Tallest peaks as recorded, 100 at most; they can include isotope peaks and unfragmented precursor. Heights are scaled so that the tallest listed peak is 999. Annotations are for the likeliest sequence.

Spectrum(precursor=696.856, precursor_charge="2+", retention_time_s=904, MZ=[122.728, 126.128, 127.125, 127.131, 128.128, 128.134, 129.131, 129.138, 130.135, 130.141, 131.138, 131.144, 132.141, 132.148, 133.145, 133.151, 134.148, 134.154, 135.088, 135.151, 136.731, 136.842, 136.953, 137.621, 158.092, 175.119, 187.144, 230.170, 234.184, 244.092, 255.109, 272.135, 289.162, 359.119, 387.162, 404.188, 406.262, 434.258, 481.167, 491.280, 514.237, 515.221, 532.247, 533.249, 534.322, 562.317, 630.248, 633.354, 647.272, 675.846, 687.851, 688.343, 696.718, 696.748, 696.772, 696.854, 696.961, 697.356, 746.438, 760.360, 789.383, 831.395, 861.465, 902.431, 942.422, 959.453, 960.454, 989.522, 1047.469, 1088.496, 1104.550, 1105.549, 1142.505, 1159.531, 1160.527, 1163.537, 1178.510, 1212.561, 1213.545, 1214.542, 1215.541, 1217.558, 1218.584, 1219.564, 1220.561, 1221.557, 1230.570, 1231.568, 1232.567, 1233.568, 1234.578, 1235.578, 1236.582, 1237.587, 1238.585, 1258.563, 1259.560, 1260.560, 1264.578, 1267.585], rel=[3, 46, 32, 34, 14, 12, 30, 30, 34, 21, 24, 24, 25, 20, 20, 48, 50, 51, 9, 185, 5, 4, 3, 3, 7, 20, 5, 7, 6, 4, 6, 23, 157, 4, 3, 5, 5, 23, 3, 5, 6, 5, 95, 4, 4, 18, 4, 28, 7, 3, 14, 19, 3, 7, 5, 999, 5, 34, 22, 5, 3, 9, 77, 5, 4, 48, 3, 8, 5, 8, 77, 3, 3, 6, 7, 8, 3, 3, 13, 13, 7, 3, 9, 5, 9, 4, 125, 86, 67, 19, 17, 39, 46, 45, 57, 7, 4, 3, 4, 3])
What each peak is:
  126.13 reporter
  127.13 reporter
  127.13 reporter
  128.13 reporter
  128.13 reporter
  129.13 reporter
  129.14 reporter
  130.14 reporter
  130.14 reporter
  131.14 reporter
  131.14 reporter
  132.14 reporter
  132.15 reporter
  133.15 reporter
  133.15 reporter
  134.15 reporter
  134.15 reporter
  135.15 reporter
  158.09 y1-NH3
  175.12 y1
  244.09 int(DQ)
  272.14 y2-NH3
  289.16 y2
  359.12 int(DQD)
  387.16 y3-NH3
  404.19 y3
  406.26 a1
  434.26 b1
  491.28 b2
  514.24 y4-H2O
  515.22 y4-NH3
  532.25 y4
  533.25 y4 13C
  534.32 a3
  562.32 b3
  630.25 y5-NH3
  633.35 b4
  647.27 y5
  687.85 precursor-H2O 2+
  688.34 precursor-NH3 2+
  696.85 precursor 2+
  697.36 precursor 2+ 13C
  746.44 b5
  760.36 y6
  831.40 y7
  861.47 b6
  902.43 y8
  942.42 y9-NH3
  959.45 y9
  960.45 y9 13C
  989.52 b7
  1104.55 b8
  1105.55 b8 13C
  1218.58 b9
Leading candidate: [TMTpro]-EGAALDQDNR
Assignment confidence: 99%
Formula: C50[13C]7H94N16[15N]2O22; Monoisotopic mass: 1391.6966 Da; Backbone bonds with an ion: 9 of 9; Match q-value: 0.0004; Protein match: Microtubule-associated protein 1A (Map1a, Q9QYR6); Protein positions: 1533-1542; Organism: Mus musculus; Precursor neutral mass: 1391.697 Da; Residues whose order the peaks leave open: none

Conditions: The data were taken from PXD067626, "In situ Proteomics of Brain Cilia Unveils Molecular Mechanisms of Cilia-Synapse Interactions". Sample from Mus musculus. The sample: extract: streptavidin-enriched biotinylated proteins; fraction: fraction 1. Digest: trypsin. Fragmentation used: HCD.